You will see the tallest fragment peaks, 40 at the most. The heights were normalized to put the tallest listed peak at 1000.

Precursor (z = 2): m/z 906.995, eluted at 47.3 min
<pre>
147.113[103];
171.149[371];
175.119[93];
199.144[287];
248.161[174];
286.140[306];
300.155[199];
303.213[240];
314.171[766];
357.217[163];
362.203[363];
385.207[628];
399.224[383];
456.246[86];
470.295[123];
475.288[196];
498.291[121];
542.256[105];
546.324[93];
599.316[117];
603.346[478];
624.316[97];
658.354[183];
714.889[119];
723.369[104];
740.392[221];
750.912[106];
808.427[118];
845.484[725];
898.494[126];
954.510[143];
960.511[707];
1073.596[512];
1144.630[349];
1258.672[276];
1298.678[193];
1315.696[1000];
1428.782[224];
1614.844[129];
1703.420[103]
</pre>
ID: VVDALGNAIDGK(cam)GAINTK, probability 75%
Marked peaks: {"147.113": "y1+", "171.149": "a2+", "199.144": "b2+", "248.161": "y2+", "286.140": "int. VDA", "300.155": "int. DAL", "314.171": "b3+", "362.203": "y3+", "385.207": "b4+", "399.224": "int. VDAL", "470.295": "a5+", "475.288": "y4+", "498.291": "b5+", "546.324": "y5+", "603.346": "y6+", "658.354": "y13++", "714.889": "y14++", "723.369": "b8-NH3+", "740.392": "b8+", "845.484": "y8+", "960.511": "y9+", "1073.596": "y10+", "1144.630": "y11+", "1258.672": "y12+", "1298.678": "y13-NH3+", "1315.696": "y13+", "1428.782": "y14+", "1614.844": "y16+"}

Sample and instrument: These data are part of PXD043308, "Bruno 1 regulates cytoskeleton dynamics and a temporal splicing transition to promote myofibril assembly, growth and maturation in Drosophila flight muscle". This sample is of Drosophila melanogaster origin. The protease here was trypsin. The measurements used Q Exactive HF as the mass spectrometer and HCD for fragmentation.